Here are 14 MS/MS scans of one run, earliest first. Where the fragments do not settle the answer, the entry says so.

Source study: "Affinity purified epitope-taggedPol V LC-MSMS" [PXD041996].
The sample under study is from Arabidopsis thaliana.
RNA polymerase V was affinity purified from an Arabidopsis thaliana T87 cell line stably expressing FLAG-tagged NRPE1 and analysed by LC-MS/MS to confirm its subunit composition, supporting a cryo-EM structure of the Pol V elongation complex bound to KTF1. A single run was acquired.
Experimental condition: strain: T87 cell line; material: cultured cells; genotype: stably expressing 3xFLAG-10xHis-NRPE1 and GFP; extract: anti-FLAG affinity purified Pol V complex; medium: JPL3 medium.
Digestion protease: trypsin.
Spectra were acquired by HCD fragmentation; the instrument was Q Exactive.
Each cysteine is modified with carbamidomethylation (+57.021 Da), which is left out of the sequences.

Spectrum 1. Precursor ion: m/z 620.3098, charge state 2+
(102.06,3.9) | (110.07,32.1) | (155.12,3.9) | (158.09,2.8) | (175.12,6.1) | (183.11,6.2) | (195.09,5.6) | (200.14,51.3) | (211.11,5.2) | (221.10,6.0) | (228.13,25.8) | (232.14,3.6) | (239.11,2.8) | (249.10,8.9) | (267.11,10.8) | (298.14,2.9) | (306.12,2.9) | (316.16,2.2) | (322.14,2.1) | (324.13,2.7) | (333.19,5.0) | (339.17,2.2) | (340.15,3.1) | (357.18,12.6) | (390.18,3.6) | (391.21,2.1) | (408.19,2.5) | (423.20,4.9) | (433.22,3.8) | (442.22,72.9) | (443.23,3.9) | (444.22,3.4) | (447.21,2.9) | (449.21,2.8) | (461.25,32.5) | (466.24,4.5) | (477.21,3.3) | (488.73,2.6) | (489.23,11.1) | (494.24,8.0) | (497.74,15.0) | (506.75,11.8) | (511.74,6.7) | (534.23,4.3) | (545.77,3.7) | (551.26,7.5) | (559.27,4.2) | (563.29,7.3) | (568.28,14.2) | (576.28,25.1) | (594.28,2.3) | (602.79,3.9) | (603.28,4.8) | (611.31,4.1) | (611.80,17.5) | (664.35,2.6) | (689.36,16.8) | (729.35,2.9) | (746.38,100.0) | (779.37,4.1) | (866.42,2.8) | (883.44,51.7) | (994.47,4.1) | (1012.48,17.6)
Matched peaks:
  746.38 y(7)+
  442.22 y(8)++
  883.44 y(8)+
  200.14 a(2)+
  461.25 y(4)+
  110.07 imm(H)
  228.13 b(2)+
  576.28 y(5)+
  1012.48 y(9)+
  611.80 precursor-NH3++
  689.36 y(6)+
  497.74 y(9)-H2O++
  357.18 b(3)+
  506.75 y(9)++
  267.11 int(EH)
  249.10 int(EH-H2O)
  494.24 b(4)+
  551.26 b(5)+
  563.29 y(10)++
  175.12 y(1)+
  195.09 int(HG)
  211.11 b(2)-NH3+
  333.19 y(3)+
  423.20 int(HGID)
  466.24 a(4)+
  534.23 b(5)-NH3+
  779.37 b(7)+
  611.31 precursor-H2O++
  994.47 y(9)-H2O+
  102.06 imm(E)
  443.23 y(4)-H2O+
  433.22 y(8)-H2O++
  232.14 y(2)+
  444.22 y(4)-NH3+
  477.21 b(4)-NH3+
  340.15 b(3)-NH3+
  729.35 y(7)-NH3+
  306.12 int(EHG-H2O)
  866.42 y(8)-NH3+
  239.11 int(EH-CO)
  158.09 y(1)-NH3+
  324.13 int(EHG)
  664.35 b(6)+
  339.17 b(3)-H2O+
  316.16 y(3)-NH3+
First choice: NLEHGIDQTGR (secure)

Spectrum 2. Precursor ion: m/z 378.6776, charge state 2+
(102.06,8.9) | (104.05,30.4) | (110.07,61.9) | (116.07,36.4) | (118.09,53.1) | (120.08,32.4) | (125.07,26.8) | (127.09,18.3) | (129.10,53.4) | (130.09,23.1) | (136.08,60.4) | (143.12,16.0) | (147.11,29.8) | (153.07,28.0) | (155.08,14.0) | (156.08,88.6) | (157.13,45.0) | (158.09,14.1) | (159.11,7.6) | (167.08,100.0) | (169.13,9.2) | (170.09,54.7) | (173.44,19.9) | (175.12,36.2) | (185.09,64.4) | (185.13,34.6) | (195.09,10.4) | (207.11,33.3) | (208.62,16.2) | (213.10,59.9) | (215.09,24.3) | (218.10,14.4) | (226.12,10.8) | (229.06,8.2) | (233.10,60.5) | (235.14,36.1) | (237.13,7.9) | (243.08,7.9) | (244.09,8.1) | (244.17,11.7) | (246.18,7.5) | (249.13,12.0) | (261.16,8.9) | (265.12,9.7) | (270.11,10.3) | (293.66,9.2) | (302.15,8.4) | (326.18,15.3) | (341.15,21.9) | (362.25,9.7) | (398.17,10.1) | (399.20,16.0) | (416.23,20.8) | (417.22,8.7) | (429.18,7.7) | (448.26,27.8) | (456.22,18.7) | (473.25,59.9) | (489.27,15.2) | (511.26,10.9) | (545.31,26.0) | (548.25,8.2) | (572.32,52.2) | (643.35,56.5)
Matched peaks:
  156.08 y(1)+
  110.07 imm(H)
  213.10 y(2)+
  104.05 imm(M)
  326.18 y(3)+
  218.10 a(2)+
  511.26 y(6)+
  195.09 y(2)-H2O+
  229.06 b(2)-NH3+
First choice: NMGGALGH (favoured)

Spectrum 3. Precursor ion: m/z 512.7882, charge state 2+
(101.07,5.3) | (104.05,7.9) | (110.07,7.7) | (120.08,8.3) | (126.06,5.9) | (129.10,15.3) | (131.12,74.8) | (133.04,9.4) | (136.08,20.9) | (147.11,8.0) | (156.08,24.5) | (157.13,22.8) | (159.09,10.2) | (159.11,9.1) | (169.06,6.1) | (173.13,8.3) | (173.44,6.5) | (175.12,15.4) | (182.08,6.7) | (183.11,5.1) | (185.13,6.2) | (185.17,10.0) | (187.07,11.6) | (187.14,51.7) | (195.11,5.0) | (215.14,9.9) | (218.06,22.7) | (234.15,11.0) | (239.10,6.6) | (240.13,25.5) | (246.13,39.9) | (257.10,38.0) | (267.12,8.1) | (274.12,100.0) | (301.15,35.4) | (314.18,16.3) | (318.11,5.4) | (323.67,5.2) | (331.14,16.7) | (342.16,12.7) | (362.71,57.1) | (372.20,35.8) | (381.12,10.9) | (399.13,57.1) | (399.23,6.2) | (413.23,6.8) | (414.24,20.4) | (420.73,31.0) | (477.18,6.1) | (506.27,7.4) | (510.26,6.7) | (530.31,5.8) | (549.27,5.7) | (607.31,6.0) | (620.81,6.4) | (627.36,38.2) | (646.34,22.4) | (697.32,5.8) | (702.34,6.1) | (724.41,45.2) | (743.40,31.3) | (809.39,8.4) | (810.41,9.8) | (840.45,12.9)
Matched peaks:
  372.20 y(7)++
  743.40 y(7)+
  420.73 y(8)++
  157.13 a(2)+
  646.34 y(6)+
  129.10 y(1)-H2O+
  840.45 y(8)+
  234.15 y(2)+
  147.11 y(1)+
  185.13 b(2)+
  323.67 y(6)++
First choice: IAPPPSVESK (secure)

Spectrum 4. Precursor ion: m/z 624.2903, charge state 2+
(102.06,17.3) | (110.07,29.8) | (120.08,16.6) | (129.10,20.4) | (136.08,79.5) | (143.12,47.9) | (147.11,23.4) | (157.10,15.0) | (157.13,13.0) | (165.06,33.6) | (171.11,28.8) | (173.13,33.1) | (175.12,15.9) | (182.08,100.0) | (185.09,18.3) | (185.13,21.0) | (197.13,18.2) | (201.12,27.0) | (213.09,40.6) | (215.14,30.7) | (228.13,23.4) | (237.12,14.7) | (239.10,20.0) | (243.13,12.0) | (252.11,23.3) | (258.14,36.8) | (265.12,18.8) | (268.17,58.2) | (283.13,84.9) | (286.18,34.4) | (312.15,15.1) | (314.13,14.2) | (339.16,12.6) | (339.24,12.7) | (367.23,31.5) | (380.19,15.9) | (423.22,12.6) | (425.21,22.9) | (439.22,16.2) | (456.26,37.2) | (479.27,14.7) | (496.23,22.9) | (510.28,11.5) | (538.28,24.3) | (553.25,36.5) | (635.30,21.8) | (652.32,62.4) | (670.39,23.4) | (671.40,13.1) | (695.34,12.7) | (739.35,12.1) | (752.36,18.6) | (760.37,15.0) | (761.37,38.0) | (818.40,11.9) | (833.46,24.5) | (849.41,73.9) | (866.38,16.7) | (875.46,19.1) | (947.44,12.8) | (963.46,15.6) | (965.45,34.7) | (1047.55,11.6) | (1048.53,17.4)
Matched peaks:
  182.08 y(1)+
  283.13 y(2)+
  136.08 imm(Y)
  652.32 b(6)+
  965.45 b(9)+
  110.07 imm(H)
  538.28 b(5)+
  496.23 int(PFHN)
  635.30 b(6)-NH3+
  129.10 a(2)+
  265.12 y(2)-H2O+
  102.06 imm(E)
  120.08 imm(F)
  157.10 b(2)+
  314.13 int(PSE)
  947.44 b(9)-H2O+
  818.40 b(8)-H2O+
First choice: VGPFHNPSETY (secure)

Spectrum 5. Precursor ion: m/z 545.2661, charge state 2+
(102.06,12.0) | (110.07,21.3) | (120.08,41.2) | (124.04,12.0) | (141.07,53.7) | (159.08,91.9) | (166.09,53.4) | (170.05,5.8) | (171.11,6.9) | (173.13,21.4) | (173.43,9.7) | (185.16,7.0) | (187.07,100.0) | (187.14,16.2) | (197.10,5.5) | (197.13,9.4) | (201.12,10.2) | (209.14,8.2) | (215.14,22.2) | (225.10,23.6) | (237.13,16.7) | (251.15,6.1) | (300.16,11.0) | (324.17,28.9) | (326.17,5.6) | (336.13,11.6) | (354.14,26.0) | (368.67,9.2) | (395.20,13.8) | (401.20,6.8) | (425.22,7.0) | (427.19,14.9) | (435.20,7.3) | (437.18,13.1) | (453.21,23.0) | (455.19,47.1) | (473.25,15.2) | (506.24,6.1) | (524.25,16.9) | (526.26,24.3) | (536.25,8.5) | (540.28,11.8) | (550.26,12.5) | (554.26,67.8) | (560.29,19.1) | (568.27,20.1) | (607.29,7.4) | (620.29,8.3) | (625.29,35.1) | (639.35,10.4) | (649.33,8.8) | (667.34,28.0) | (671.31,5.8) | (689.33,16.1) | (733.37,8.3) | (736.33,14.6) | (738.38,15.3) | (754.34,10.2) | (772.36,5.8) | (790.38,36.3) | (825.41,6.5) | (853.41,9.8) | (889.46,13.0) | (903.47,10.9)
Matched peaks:
  187.07 b(2)+
  159.08 a(2)+
  166.09 y(1)+
  455.19 int(TESH)
  120.08 imm(F)
  790.38 y(7)+
  324.17 int(SHV)
  354.14 int(ESH)
  453.21 int(ESHV)
  110.07 imm(H)
  560.29 y(5)+
  689.33 y(6)+
  473.25 y(4)+
  736.33 b(7)-H2O+
  395.20 int(SHVA)
  102.06 imm(E)
  336.13 int(ESH-H2O)
  300.16 b(3)+
  903.47 y(8)+
  754.34 b(7)+
  853.41 b(8)+
  368.67 b(7)-H2O++
  401.20 b(4)+
  825.41 a(8)+
  772.36 y(7)-H2O+
  671.31 y(6)-H2O+
First choice: GELTESHVAF (secure)

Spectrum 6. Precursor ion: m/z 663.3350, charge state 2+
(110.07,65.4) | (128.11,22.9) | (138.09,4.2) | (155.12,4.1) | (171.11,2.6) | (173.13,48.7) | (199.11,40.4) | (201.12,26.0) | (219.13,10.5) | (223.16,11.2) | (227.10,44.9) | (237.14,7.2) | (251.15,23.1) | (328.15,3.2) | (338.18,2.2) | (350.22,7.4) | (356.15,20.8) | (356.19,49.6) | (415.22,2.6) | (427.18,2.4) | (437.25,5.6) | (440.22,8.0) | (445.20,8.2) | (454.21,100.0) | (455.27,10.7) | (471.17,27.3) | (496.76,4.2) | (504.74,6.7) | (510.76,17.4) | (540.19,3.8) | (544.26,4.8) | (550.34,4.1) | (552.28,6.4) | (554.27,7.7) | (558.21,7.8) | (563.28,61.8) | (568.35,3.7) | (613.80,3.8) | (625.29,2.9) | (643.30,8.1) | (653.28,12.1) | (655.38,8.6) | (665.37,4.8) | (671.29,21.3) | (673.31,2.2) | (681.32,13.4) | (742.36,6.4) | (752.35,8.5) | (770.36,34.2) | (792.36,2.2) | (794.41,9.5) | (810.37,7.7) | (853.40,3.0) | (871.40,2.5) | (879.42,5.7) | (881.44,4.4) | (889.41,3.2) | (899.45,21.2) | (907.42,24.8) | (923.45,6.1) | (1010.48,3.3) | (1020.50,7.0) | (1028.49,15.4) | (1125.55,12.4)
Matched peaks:
  110.07 imm(H)
  563.28 y(10)++
  356.19 y(3)+
  173.13 a(2)+
  227.10 int(PE)
  199.11 int(TP)
  471.17 int(PEED)
  201.12 b(2)+
  251.15 int(HI)
  671.29 b(6)+
  899.45 y(8)+
  356.15 int(PEE)
  1028.49 y(9)+
  1125.55 y(10)+
  653.28 b(6)-H2O+
  223.16 int(HI-CO)
  455.27 y(4)+
  219.13 y(2)+
  655.38 y(6)+
  643.30 a(6)+
  558.21 int(PEEDS)
  554.27 b(10)++
  350.22 int(LVH)
  237.14 int(VH)
  437.25 y(4)-H2O+
  881.44 y(8)-H2O+
  550.34 y(5)-H2O+
  613.80 y(11)++
  568.35 y(5)+
  1010.48 y(9)-H2O+
  328.15 int(TPE)
  853.40 b(8)-H2O+
  415.22 int(DSLV)
  171.11 int(TP-CO)
  871.40 b(8)+
  338.18 y(3)-H2O+
First choice: VTPEEDSLVHIS (secure)

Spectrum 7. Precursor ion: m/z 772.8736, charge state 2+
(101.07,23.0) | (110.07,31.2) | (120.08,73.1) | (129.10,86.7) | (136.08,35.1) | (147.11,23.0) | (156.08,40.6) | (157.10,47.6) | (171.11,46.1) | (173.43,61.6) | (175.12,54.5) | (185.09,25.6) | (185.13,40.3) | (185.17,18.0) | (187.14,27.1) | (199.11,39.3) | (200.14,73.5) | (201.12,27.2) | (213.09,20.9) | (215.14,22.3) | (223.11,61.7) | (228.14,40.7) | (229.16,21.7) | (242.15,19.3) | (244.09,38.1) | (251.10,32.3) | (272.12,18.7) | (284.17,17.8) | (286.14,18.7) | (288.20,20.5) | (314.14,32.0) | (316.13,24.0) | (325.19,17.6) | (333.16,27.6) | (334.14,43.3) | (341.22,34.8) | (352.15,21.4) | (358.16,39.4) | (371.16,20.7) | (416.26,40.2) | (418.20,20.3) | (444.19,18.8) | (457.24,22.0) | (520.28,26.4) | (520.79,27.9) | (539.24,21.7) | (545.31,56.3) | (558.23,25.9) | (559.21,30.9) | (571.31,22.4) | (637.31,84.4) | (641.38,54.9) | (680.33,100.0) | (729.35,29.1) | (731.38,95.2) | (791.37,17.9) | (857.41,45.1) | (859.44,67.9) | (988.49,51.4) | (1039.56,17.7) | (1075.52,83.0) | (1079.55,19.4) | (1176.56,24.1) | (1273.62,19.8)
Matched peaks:
  731.38 y(5)+
  129.10 a(2)+
  637.31 y(10)++
  1075.52 y(8)+
  859.44 y(6)+
  545.31 y(4)+
  175.12 y(1)+
  988.49 y(7)+
  157.10 b(2)+
  416.26 y(3)+
  1176.56 y(9)+
  101.07 imm(Q)
  288.20 y(2)+
  1273.62 y(10)+
  444.19 int(EQW)
  272.12 b(3)+
  286.14 int(PTS)
First choice: GVDPTSEQWEQIR (secure)

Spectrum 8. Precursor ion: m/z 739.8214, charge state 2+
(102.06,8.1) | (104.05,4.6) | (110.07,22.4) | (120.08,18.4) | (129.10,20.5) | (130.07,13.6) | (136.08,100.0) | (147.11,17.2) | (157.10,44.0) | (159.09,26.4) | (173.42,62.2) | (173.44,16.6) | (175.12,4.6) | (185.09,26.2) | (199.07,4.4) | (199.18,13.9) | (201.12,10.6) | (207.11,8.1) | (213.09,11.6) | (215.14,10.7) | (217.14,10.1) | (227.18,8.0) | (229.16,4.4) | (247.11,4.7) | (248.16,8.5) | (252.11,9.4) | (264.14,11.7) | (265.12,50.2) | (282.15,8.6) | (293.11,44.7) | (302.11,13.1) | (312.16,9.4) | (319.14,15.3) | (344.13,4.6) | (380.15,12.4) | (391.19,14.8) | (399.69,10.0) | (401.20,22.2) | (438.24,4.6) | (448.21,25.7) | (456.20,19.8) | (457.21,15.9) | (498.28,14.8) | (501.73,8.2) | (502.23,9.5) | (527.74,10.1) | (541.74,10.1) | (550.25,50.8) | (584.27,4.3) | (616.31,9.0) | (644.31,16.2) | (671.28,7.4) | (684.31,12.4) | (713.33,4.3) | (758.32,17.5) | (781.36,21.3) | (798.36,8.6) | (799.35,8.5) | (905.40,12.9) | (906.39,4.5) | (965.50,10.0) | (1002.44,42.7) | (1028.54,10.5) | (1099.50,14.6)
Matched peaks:
  136.08 imm(Y)
  550.25 y(10)++
  265.12 a(2)+
  293.11 b(2)+
  157.10 int(SP-CO)
  1002.44 y(9)+
  159.09 imm(W)
  185.09 int(SP)
  110.07 imm(H)
  456.20 y(3)+
  120.08 imm(F)
  758.32 y(7)+
  319.14 y(2)+
  1099.50 y(10)+
  302.11 y(2)-NH3+
  905.40 y(8)+
  380.15 b(3)+
  264.14 int(SPP-H2O)
  541.74 y(10)-NH3++
  502.23 y(9)++ iso1
  252.11 int(HN)
  282.15 int(SPP)
  501.73 y(9)++
  102.06 imm(E)
  671.28 y(6)+
  584.27 y(5)+
First choice: YESPPFSSGAHNW (secure)

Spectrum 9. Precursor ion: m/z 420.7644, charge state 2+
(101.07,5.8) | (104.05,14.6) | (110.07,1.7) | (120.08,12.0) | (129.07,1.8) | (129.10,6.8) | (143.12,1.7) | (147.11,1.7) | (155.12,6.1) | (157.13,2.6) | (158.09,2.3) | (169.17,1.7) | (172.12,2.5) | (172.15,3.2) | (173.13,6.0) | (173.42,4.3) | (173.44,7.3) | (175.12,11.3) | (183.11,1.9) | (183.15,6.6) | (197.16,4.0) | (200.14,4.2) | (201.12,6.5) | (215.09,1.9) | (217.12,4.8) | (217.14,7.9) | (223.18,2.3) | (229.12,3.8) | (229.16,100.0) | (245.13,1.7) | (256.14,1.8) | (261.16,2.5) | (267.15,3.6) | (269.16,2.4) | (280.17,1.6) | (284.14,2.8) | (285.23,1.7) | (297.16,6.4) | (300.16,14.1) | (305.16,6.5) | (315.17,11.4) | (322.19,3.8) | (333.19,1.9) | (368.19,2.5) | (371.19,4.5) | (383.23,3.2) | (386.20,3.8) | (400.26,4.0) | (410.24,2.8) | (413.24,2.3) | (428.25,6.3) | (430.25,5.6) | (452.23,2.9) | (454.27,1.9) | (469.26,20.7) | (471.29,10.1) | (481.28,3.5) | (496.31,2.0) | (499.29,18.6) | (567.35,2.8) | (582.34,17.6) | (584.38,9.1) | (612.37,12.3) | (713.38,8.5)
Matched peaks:
  229.16 y(2)+
  499.29 b(5)+
  300.16 int(ADL)
  612.37 b(6)+
  315.17 b(3)+
  471.29 a(5)+
  584.38 a(6)+
  297.16 b(3)-H2O+
  428.25 b(4)+
  371.19 int(ADLA)
  200.14 b(2)+
  400.26 a(4)+
  481.28 b(5)-H2O+
  172.15 a(2)+
  410.24 b(4)-H2O+
  413.24 int(DLAI)
  183.11 b(2)-NH3+
First choice: KADLAIPI (probable)

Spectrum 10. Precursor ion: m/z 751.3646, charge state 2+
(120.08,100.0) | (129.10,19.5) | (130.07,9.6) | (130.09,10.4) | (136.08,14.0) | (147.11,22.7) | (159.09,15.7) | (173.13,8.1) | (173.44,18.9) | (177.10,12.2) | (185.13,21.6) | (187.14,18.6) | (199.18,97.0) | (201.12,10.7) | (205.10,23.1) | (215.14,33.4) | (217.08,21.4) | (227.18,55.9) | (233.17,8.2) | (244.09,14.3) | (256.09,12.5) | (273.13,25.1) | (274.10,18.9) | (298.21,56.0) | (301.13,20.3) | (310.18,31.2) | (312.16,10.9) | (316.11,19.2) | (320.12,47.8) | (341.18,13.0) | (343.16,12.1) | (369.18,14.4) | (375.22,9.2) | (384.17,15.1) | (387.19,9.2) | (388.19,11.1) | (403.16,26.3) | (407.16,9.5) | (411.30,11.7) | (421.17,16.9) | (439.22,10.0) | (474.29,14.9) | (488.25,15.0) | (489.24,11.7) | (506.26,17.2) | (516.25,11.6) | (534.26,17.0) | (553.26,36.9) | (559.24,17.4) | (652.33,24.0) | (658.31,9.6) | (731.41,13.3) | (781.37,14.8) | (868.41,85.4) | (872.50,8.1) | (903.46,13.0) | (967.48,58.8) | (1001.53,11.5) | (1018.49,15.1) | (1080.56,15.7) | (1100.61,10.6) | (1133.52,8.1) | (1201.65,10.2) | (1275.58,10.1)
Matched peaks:
  120.08 imm(F)
  868.41 y(7)+
  967.48 y(8)+
  320.12 b(3)+
  553.26 y(4)+
  215.14 int(TL)
  310.18 y(2)+
  403.16 b(4)-H2O+
  652.33 y(5)+
  205.10 b(2)+
  147.11 y(1)+
  217.08 int(DT)
  129.10 y(1)-H2O+
  274.10 int(GDT)
  187.14 int(TL-CO)
  506.26 a(5)+
  534.26 b(5)+
  421.17 b(4)+
  1080.56 y(9)+
  781.37 y(6)+
  244.09 int(NE)
  136.08 imm(Y)
  177.10 a(2)+
  343.16 int(EVN)
  516.25 b(5)-H2O+
  130.09 y(1)-NH3+
  439.22 y(3)+
  407.16 int(NEY)
  387.19 int(GDTL)
First choice: FGDTLVSEVNEYK at M+1 (probable)

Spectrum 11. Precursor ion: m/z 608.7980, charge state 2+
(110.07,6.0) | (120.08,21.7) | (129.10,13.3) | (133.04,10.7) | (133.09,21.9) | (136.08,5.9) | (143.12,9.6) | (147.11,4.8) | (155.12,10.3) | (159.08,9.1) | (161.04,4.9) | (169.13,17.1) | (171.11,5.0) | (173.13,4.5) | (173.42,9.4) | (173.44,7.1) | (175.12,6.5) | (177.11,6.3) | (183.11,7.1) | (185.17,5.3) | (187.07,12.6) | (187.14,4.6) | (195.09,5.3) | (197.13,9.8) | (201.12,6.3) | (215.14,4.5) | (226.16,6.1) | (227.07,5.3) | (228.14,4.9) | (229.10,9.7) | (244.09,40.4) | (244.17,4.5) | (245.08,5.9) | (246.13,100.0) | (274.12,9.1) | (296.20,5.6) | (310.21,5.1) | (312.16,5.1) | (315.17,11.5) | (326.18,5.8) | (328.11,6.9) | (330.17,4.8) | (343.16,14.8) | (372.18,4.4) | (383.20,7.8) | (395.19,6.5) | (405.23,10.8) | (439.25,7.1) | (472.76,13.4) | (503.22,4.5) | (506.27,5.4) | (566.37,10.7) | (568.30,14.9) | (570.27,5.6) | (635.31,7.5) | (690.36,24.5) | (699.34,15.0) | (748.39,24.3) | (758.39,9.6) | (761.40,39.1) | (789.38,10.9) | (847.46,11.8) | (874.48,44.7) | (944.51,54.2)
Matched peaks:
  120.08 imm(F)
  758.39 y(7)+
  383.20 y(4)+
  328.11 b(3)-H2O+
  110.07 imm(H)
  245.08 b(2)+
  326.18 y(3)+
  227.07 b(2)-H2O+
  171.11 y(2)-H2O+
First choice: EDTIDFIGHAV (favoured)

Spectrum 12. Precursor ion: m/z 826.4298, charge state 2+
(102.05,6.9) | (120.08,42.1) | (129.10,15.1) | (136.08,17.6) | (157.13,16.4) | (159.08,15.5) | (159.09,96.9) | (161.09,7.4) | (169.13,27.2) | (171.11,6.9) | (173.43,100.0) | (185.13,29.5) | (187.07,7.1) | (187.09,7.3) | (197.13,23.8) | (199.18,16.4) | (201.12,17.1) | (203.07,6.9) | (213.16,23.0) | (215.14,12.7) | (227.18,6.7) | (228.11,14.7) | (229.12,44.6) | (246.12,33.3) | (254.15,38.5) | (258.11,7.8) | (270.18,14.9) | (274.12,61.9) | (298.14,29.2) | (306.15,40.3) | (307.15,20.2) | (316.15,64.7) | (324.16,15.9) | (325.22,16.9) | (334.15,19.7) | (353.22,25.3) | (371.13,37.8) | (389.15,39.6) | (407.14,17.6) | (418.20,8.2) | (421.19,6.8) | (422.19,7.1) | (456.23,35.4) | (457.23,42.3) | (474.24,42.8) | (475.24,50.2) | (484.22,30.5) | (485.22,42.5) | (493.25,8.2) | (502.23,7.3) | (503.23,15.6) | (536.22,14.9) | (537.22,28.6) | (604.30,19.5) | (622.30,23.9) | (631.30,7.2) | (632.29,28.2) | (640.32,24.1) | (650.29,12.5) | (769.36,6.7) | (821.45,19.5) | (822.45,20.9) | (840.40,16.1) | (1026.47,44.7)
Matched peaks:
  475.24 b(5)-H2O+
  1026.47 b(10)+
  120.08 imm(F)
  640.32 b(6)+
  622.30 b(6)-H2O+
  840.40 b(8)+
  493.25 b(5)+
  161.09 y(2)+
  631.30 b(13)-H2O++
  102.05 imm(E)
  769.36 b(7)+
First choice: GHQGLFEAGEPVGVLAA (favoured)

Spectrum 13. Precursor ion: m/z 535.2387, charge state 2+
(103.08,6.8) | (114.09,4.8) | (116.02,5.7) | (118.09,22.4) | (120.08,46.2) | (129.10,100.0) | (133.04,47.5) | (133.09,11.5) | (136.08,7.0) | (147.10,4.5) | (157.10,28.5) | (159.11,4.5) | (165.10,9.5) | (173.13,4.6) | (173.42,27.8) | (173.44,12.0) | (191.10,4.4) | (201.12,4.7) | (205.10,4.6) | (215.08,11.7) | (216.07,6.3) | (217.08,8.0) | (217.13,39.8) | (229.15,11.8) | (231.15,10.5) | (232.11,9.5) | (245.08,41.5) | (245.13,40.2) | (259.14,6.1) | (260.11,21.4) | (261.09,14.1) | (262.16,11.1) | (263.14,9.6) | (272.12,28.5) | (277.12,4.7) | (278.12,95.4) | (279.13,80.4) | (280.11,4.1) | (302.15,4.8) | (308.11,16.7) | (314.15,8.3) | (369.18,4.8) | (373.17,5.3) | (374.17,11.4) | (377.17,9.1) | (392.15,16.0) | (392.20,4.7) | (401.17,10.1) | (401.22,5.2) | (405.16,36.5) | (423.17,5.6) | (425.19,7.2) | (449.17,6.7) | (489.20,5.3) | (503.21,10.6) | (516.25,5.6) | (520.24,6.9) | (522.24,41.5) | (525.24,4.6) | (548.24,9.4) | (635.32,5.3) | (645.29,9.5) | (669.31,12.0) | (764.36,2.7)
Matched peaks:
  129.10 a(2)+
  278.12 y(2)+
  133.04 imm(C(cam))
  120.08 imm(F)
  522.24 y(4)+
  405.16 int(PFC)
  272.12 b(3)+
  157.10 b(2)+
  118.09 y(1)+
  260.11 y(2)-H2O+
  392.15 int(DEF)
  669.31 y(5)+
  374.17 int(EFP)
  401.17 b(4)+
  645.29 b(6)+
  548.24 b(5)+
  425.19 y(3)+
  520.24 a(5)+
  373.17 a(4)+
  489.20 int(DEFP)
  392.20 int(FPF)
First choice: GVDEFPFCV (secure)

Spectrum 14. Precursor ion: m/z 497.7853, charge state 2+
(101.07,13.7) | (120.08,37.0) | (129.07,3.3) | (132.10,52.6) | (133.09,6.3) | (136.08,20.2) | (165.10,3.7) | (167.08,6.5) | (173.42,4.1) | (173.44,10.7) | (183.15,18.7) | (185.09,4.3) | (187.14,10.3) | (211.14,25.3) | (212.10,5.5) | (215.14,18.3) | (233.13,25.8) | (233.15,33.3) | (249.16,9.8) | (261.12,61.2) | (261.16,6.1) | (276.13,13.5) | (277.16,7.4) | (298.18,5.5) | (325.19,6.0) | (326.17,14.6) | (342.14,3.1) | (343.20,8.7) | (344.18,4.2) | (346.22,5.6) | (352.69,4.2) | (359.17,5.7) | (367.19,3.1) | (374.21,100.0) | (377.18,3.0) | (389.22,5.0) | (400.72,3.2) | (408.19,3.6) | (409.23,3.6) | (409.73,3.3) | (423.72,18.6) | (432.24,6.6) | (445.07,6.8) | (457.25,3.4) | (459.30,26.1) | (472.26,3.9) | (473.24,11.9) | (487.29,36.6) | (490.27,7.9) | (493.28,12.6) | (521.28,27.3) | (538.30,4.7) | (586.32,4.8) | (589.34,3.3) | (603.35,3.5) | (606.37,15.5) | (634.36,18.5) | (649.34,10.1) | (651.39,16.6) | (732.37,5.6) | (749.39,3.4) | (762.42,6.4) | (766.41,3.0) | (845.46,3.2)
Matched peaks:
  374.21 b(3)+
  261.12 int(PY)
  132.10 y(1)+
  120.08 imm(F)
  487.29 b(4)+
  233.15 y(2)+
  521.28 int(PYIF)
  459.30 a(4)+
  233.13 int(PY-CO)
  211.14 b(2)+
  136.08 imm(Y)
  183.15 a(2)+
  634.36 b(5)+
  215.14 y(2)-H2O+
  606.37 a(5)+
  101.07 imm(Q)
  276.13 int(FQ)
  649.34 int(PYIFQ)
  249.16 int(YI-CO)
  343.20 y(3)-H2O+
  490.27 y(4)-H2O+
  277.16 int(YI)
  762.42 b(6)+
  261.16 int(IF)
  359.17 int(FQT-H2O)
  346.22 a(3)+
  389.22 int(IFQ)
  344.18 y(3)-NH3+
  603.35 y(5)-H2O+
  845.46 b(7)-H2O+
  377.18 int(FQT)
  766.41 y(6)-H2O+
First choice: LPYIFQTL (secure)